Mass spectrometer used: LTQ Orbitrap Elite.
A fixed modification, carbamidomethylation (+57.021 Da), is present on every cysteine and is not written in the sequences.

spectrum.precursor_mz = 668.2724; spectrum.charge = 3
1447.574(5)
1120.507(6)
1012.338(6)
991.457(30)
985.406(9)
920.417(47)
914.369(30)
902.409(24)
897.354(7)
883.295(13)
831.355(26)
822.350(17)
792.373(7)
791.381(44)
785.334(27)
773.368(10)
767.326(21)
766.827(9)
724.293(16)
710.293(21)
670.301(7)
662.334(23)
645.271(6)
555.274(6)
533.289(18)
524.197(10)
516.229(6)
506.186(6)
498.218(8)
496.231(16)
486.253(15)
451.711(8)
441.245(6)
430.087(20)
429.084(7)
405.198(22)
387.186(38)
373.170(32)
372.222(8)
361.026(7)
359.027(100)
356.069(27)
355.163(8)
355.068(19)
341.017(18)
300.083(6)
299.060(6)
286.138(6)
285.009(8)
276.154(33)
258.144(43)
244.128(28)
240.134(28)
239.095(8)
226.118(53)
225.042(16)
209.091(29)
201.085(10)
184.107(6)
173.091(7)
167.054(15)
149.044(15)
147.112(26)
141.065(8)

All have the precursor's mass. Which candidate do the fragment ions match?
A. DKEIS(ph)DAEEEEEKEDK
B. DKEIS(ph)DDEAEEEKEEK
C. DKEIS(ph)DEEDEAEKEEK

B: DKEIS(ph)DDEAEEEKEEK.

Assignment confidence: 0.99
Peaks accounted for:
y1+: 147.112
y2+: 276.154
y3+: 405.198
y4+: 533.289
y5+: 662.334
y6+: 791.381
y7+: 920.417
y8+: 991.457
y8++: 496.231
y9+: 1120.507
b2+: 244.128
b3+: 373.170
b4+: 486.253
b7+: 883.295
b8+: 1012.338
y2-H2O+: 258.144
y3-H2O+: 387.186
y6-H2O+: 773.368
y7-H2O+: 902.409
y7-H2O++: 451.711
y12-H3PO4++: 710.293
y13-H3PO4++: 766.827
y14-H3PO4++: 831.355
b2-H2O+: 226.118
b3-H2O+: 355.163
b5-H3PO4+: 555.274
b6-H3PO4+: 670.301
b7-H3PO4+: 785.334
b8-H3PO4+: 914.369
b9-H3PO4+: 985.406
internal EA-CO: 173.091
internal EA: 201.085
internal EEEK: 516.229
y6+ 13C: 792.373